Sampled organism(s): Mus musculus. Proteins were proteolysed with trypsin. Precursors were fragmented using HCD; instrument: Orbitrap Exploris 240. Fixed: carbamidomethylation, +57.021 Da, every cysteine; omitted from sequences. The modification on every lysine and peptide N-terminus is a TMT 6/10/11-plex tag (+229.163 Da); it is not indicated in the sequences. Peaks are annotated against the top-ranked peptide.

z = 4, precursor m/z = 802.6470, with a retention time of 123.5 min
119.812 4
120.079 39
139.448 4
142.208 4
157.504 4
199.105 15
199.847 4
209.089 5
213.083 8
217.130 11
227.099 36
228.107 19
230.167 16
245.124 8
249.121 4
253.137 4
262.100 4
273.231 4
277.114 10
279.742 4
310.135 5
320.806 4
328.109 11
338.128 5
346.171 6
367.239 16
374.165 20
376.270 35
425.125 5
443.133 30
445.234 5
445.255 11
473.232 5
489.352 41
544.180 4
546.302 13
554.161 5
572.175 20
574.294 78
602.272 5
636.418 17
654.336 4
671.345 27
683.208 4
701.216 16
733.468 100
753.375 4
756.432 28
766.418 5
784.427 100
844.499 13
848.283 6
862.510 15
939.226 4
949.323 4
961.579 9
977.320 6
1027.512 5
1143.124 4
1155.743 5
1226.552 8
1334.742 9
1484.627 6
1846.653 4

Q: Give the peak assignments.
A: y_1 (376.27), y_2 (489.35), y_3 (636.42), y_4 (733.47), y_4++ (367.24), y_5 (862.51), y_6 (961.58), y_9 (1334.74), b_2 (445.26), b_3 (574.29), b_4 (671.35), b_5 (784.43), b_9 (1226.55), b_11 (1484.63), y_5-H2O (844.50), b_5-H2O (766.42), a_3 (546.30), a_5 (756.43), int EP-CO (199.11), int EP-H2O (209.09), int PD (213.08), int PF-CO (217.13), int EP (227.10), int PF (245.12), int EF-CO (249.12), int EF (277.11), int PDD (328.11), int PEF (374.17), int PDDD (443.13), int PEFV (473.23), int PDDDE (572.18), int PEFVE (602.27), int PDDDEE (701.22), imm(F) (120.08), cleaved tag (230.17)

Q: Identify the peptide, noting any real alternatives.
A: SQEPLPDDDEEFELPEFVEPFLK
ID confidence: 99%

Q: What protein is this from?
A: Pre-mRNA-processing-splicing factor 8 (Prpf8, Q99PV0), residues 367 to 389.

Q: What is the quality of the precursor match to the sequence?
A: Calculation gives m/z 802.6561, hence an error of -11.3 ppm.